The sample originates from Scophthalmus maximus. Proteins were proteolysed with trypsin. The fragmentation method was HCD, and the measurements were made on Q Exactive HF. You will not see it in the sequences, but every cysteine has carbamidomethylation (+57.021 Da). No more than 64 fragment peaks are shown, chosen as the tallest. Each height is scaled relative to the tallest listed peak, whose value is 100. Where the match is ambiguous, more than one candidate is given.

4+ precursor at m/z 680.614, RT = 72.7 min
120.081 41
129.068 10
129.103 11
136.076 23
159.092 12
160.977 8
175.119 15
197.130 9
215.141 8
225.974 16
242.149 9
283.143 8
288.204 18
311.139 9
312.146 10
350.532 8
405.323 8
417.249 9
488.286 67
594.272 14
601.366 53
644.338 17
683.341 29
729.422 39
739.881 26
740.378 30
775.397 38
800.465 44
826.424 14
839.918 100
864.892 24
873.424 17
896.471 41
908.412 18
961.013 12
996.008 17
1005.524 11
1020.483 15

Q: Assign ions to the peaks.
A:
ion	m/z
y1	175.119
y2	288.204
y3	417.249
y4	488.286
y5	601.366
y6	729.422
y7	800.465
b12++	683.341
b13++	739.881
b14++	775.397
b15++	839.918
b16++	896.471
b18++	996.008
int(QI)	242.149
b13++ M+1	740.378

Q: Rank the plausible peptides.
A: KIEGDVTEIHDQIAELQAQIAELR
Est. probability: 99%

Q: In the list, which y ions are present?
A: y1, y2, y3, y4, y5, y6 and y7.

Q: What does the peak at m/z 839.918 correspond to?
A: m/z 839.918 is b15++: the first 15 residues (KIEGDVTEIHDQIAE), charge 2+.

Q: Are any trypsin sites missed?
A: No cut occurred after K1, so the count is 1.